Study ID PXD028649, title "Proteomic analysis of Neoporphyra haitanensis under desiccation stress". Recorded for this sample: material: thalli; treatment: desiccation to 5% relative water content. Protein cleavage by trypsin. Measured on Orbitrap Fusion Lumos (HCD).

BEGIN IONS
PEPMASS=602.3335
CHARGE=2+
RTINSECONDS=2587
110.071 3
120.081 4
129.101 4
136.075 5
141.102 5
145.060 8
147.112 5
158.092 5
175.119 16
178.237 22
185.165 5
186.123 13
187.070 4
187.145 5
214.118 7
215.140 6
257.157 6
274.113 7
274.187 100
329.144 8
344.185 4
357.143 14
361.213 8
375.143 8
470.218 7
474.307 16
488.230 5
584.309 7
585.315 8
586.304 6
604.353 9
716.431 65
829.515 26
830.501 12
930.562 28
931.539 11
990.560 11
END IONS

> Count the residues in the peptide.
The peptide is 11 residues long.

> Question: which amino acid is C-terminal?
Residue: arginine (R).

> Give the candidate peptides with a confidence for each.
SGETLLELSVR, probability 0.99

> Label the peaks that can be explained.
145.060  b2
158.092  y1-NH3
175.119  y1
187.070  GE internal
187.145  TL-CO internal
215.140  TL internal
257.157  y2-NH3
274.187  y2
357.143  b4-H2O
474.307  y4
488.230  b5
716.431  y6
829.515  y7
930.562  y8

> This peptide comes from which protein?
Uncharacterized protein (I4F81_005361, A0ACC3BYL6, Pyropia yezoensis), residues 35 to 45.

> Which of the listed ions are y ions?
y1, y2, y4, y6, y7 and y8.

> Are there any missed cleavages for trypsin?
No missed sites.

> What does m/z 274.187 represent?
What appears at m/z 274.187 is y2, namely the last 2 residues (VR), charge 1+.